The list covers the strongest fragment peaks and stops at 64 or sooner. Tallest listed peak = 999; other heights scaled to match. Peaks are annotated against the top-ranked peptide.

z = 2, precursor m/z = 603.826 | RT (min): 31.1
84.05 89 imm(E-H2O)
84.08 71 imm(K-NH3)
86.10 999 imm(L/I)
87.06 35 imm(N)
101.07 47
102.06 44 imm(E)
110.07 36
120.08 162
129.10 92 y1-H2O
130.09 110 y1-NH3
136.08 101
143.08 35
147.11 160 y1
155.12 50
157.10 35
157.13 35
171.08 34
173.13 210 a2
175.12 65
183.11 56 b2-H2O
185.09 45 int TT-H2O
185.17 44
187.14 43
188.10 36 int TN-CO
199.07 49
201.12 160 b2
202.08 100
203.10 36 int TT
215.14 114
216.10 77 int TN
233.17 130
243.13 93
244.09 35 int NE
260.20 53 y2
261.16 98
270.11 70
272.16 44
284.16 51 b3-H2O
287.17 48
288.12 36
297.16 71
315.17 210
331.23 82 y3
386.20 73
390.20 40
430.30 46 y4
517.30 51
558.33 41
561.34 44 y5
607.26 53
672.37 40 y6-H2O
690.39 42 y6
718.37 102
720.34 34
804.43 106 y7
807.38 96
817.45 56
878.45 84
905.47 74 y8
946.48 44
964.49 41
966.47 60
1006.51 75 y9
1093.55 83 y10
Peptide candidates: {"LSTTNEMVAIK": 0.99}
Share of listed intensity explained: 54%
Backbone bonds with an ion: 10 of 10
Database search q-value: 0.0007
Order taken from the database: none

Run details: Proteins were digested with trypsin. Fragmented by HCD.